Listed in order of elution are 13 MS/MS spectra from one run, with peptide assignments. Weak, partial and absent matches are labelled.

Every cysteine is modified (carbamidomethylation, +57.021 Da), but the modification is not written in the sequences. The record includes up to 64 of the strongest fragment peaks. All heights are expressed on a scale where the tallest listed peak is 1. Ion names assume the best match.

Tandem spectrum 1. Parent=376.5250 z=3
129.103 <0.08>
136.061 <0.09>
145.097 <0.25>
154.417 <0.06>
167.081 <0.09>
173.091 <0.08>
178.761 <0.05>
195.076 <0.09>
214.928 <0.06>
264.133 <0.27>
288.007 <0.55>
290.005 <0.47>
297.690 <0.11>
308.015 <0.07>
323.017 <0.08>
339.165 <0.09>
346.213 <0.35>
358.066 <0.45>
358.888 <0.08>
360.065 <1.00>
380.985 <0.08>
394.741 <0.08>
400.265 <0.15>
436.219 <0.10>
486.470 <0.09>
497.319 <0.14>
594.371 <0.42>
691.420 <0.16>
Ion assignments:
400.265: y3
497.319: y4
594.371: y5
297.690: y5 2+
691.420: y6
346.213: y6 2+
394.741: y7 2+
173.091: b2
339.165: b4-H3PO4
436.219: b5-H3PO4
145.097: a2
Peptide candidates:
#1 TAS(ph)PPPPPKR | 0.90
#2 T(ph)ASPPPPPKR | 0.10
Too few site-determining ions to place the modification firmly.

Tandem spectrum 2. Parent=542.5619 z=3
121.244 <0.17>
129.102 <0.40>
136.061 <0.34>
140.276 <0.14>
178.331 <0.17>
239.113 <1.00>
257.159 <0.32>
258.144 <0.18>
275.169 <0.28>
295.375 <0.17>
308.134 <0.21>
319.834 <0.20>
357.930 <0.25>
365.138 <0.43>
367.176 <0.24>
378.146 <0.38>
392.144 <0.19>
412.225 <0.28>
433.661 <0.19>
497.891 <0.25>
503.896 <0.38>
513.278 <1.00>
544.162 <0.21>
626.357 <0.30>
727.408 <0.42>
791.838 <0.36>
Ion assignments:
275.169: y2
412.225: y3
513.278: y4
626.357: y5
727.408: y6
239.113: b2
129.102: y1-H2O
257.159: y2-H2O
258.144: y2-NH3
308.134: b3-H3PO4
Peptide candidates:
#1 THS(ph)AGTS(ph)PTITHQK | 0.50
#2 THSAGT(ph)S(ph)PTITHQK | 0.25
#3 THS(ph)AGT(ph)SPTITHQK | 0.15
Too few site-determining ions to place the modification firmly.

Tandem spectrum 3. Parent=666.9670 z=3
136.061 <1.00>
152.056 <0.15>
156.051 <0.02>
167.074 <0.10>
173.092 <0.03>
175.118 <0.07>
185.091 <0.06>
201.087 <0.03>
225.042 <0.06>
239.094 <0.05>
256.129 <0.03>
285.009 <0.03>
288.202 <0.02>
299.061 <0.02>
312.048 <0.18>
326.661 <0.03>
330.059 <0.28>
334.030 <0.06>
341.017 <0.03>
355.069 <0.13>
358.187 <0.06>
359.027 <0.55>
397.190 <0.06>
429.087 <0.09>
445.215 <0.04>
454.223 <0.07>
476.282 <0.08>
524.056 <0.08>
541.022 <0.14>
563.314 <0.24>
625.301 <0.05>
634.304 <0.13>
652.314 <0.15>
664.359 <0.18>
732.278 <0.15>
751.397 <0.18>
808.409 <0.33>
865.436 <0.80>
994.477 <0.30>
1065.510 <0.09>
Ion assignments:
175.118: y1
288.202: y2
476.282: y4
563.314: y5
664.359: y6
751.397: y7
808.409: y8
865.436: y9
994.477: y10
1065.510: y11
625.301: y13 2+
397.190: b4-H3PO4
652.314: b7-H3PO4
732.278: b7-H2O
326.661: b7-H3PO4 2+
454.223: b10-H3PO4 2+
634.304: parent-H3PO4 3+
173.092: int. AE-CO
185.091: int. PS
201.087: int. AE
256.129: int. PGT
Peptide candidates:
#1 GNS(ph)RPGTPSAEGGSTSSTLR | 0.80
#2 GNSRPGT(ph)PSAEGGSTSSTLR | 0.15
Too few site-determining ions to place the modification firmly.

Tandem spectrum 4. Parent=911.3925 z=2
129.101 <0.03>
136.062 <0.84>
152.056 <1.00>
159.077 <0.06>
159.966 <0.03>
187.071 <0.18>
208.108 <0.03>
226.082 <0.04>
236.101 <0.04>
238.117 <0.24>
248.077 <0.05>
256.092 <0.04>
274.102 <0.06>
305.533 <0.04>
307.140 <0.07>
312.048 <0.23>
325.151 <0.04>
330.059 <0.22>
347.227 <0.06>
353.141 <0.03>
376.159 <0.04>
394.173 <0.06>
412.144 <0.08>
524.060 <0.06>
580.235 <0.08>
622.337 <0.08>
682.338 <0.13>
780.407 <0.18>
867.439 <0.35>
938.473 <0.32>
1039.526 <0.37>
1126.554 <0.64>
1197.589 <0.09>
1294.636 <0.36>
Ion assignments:
347.227: y3
622.337: y6
780.407: y8
867.439: y9
938.473: y10
1039.526: y11
1126.554: y12
1197.589: y13
1294.636: y14
187.071: b2
274.102: b3
129.101: y1-H2O
682.338: y15-H3PO4 2+
256.092: b3-H2O
159.077: a2
Peptide candidates:
#1 DASSS(ph)PASTASSASSTSLK | 0.95

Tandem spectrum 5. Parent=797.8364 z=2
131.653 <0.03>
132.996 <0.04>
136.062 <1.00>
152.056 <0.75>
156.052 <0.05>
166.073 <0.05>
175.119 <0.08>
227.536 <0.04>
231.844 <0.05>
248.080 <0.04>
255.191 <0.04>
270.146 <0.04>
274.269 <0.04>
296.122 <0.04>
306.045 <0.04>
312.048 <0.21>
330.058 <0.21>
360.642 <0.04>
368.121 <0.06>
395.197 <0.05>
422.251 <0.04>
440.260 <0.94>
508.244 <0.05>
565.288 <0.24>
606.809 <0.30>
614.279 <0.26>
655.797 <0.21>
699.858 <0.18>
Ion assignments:
175.119: y1
440.260: y4
508.244: y9 2+
614.279: y11 2+
368.121: b3
422.251: y4-H2O
565.288: y11-H3PO4 2+
655.797: y12-H3PO4 2+
270.146: b3-H3PO4
Peptide candidates:
#1 SVT(ph)PDSLGHT(ph)PPAR | 0.65
#2 SVT(ph)PDS(ph)LGHTPPAR | 0.20
Too few site-determining ions to place the modification firmly.

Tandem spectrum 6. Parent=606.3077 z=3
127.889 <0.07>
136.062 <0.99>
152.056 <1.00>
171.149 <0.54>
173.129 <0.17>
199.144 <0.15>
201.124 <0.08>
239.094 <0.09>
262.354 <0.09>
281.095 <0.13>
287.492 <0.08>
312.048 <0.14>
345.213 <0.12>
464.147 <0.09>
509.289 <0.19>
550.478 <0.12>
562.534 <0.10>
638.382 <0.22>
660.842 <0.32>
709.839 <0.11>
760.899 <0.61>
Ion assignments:
345.213: y3
709.839: y12 2+
199.144: b2
638.382: y6-H3PO4
509.289: y9-H3PO4 2+
660.842: y12-H3PO4 2+
760.899: y14-H3PO4 2+
171.149: a2
173.129: int. SI-CO
201.124: int. SI
Peptide candidates:
#1 VVSISSEHLEPIT(ph)PTK | 0.85

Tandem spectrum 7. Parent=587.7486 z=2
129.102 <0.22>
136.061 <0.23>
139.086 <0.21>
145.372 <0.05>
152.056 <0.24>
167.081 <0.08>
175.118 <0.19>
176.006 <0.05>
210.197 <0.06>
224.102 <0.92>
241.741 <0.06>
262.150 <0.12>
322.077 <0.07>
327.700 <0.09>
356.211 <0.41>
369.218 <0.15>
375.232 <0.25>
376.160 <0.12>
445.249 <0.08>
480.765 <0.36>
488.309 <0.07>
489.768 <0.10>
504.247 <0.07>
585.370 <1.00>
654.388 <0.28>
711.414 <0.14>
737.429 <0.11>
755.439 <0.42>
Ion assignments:
175.118: y1
262.150: y2
375.232: y3
488.309: y4
585.370: y5
504.247: y9 2+
322.077: b3
654.388: y6-H3PO4
327.700: y6-H3PO4 2+
755.439: y7-H3PO4
167.081: b2-H3PO4
224.102: b3-H3PO4
Peptide candidates:
#1 S(ph)PGTS(ph)PLLSR | 0.99

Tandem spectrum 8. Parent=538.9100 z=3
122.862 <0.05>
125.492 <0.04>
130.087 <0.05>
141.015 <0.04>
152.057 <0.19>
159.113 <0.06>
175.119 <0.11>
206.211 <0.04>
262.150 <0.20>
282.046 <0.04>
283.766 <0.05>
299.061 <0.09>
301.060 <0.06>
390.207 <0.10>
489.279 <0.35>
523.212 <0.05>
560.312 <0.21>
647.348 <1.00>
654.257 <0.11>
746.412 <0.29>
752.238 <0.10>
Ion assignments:
175.119: y1
262.150: y2
390.207: y3
489.279: y4
560.312: y5
647.348: y6
746.412: y7
752.238: b7-H2O
Peptide candidates:
#1 MDS(ph)PSATVVSAVQSR | 0.70
#2 MDSPS(ph)ATVVSAVQSR | 0.20
#3 MDSPSAT(ph)VVSAVQSR | 0.10
Too few site-determining ions to place the modification firmly.

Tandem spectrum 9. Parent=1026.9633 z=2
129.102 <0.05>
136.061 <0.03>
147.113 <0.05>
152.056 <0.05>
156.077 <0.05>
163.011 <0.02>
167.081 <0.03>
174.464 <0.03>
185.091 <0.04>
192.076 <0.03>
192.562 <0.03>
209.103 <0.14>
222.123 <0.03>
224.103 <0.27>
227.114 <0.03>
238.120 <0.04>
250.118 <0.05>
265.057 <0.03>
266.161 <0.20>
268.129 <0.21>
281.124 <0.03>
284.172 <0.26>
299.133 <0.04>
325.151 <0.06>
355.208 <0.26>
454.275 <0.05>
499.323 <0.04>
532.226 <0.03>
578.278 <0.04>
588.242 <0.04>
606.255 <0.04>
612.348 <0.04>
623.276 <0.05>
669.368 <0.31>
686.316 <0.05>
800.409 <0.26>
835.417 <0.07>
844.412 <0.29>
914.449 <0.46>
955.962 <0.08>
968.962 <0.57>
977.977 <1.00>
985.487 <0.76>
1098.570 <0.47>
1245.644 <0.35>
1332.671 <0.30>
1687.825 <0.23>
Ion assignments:
147.113: y1
284.172: y2
355.208: y3
454.275: y4
612.348: y6
669.368: y7
800.409: y8
914.449: y9
985.487: y10
1098.570: y11
1245.644: y12
1332.671: y13
1687.825: y17
844.412: y17 2+
185.091: b2
129.102: y1-H2O
266.161: y2-H2O
835.417: y17-H2O 2+
167.081: b2-H2O
268.129: b3-H3PO4
325.151: b4-H3PO4
623.276: b7-H3PO4
977.977: parent-H3PO4 2+
209.103: int. AH
281.124: int. PSN-H2O
299.133: int. PSN
Peptide candidates:
#1 SPT(ph)GPSNSFLANMGGTVAHK | 0.50
#2 S(ph)PTGPSNSFLANMGGTVAHK | 0.45
Too few site-determining ions to place the modification firmly.

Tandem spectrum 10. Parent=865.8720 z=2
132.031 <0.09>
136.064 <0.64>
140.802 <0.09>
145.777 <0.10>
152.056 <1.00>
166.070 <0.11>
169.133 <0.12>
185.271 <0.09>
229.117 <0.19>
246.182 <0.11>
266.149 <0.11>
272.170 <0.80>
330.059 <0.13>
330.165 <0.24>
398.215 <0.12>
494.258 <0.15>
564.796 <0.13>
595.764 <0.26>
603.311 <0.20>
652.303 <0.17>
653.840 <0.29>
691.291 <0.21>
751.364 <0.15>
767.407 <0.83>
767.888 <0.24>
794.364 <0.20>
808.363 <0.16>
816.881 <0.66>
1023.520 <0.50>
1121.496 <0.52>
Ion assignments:
272.170: y2
808.363: y7
1121.496: y10
229.117: b2
330.165: b3
398.215: y4-H3PO4
1023.520: y10-H3PO4
595.764: y11-H3PO4 2+
652.303: y12-H3PO4 2+
816.881: parent-H3PO4 2+
Peptide candidates:
#1 VETLS(ph)PESALQGS(ph)PR | 0.99

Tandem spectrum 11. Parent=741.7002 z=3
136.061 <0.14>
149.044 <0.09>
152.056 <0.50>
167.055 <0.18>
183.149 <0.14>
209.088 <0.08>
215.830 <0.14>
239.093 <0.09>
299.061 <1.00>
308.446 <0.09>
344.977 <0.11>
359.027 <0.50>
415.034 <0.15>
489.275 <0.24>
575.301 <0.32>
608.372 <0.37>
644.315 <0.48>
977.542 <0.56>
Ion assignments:
608.372: y6
977.542: y10
489.275: y10 2+
Peptide candidates:
#1 S(ph)PQTPSQMVPLPSANPPGPLK | 0.35
#2 SPQT(ph)PSQMVPLPSANPPGPLK | 0.15
#3 SPQTPS(ph)QMVPLPSANPPGPLK | 0.05
Too few site-determining ions to place the modification firmly.

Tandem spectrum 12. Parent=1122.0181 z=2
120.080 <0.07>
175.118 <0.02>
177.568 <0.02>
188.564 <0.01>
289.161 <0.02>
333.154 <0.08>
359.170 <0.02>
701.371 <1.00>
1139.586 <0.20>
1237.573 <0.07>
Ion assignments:
175.118: y1
289.161: y2
701.371: y6
1237.573: y12
333.154: b3
1139.586: y12-H3PO4
120.080: imm. F
Peptide candidates:
#1 FGQAATMEGIGAIGGT(ph)PPAFNR | 0.60

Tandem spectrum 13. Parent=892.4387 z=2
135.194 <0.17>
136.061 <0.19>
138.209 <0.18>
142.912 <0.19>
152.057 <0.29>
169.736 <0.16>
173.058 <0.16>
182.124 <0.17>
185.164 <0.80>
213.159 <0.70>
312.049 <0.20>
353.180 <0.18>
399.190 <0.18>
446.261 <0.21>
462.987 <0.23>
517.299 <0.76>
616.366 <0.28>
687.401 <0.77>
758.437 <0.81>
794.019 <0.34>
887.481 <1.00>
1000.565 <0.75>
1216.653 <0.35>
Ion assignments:
446.261: y4
517.299: y5
616.366: y6
687.401: y7
758.437: y8
887.481: y9
1000.565: y10
213.159: b2
185.164: a2
Peptide candidates:
#1 VLS(ph)TSTDLEAAVADALK | 0.45
#2 VLSTS(ph)TDLEAAVADALK | 0.35
#3 VLST(ph)STDLEAAVADALK | 0.15
Too few site-determining ions to place the modification firmly.

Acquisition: Origin (species): Homo sapiens. The proteins had been digested by trypsin. The peptides were measured on Q Exactive Plus.